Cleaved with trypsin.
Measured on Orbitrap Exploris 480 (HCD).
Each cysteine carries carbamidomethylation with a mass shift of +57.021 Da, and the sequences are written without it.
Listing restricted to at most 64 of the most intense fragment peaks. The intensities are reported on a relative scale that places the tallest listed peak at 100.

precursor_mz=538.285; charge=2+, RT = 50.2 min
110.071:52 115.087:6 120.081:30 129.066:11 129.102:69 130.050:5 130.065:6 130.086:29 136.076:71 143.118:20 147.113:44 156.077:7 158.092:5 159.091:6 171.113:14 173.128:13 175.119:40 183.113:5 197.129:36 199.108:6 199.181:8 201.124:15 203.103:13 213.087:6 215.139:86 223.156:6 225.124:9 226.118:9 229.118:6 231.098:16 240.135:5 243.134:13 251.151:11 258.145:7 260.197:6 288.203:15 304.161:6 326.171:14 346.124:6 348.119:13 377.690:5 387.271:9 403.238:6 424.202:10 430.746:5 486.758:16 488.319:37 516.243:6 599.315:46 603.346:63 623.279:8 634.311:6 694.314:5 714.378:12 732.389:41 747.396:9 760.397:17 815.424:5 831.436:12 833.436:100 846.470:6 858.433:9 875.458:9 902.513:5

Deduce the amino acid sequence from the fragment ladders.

Precursor neutral mass is 1074.555 Da (m/z 538.285, charge state 2+).

With water plus a proton (19.018) as the starting point, the y ladder from the C-terminus reads:
y1 175.119: +156.101 = R
y2 288.203: +113.084 = L/I
y3 387.271: +99.068 = V
y4 488.319: +101.048 = T
y5 603.346: +115.027 = D
y6 732.389: +129.043 = E
y7 833.436: +101.047 = T
Delta mass, final y ion to intact peptide (MH+): 242.13 = a mass that would fit E + L/I, or K + N

Result: [242.13]TEDTVLR, incomplete where a mass is shown. Any L could be I.

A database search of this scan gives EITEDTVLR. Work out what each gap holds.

Gap 242.13 -> EI (242.127)
The whole peptide comes to 1074.556 Da, against 1074.555 measured.

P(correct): 0.99
Marked peaks: y1-NH3 158.09; y1 175.12; a2 215.14; b2-H2O 225.12; b2 243.13; y2 288.20; b3-H2O 326.17; int. TED 346.12; y3 387.27; y4 488.32; y5 603.35; y6-H2O 714.38; y6 732.39; y7-H2O 815.42; y7 833.44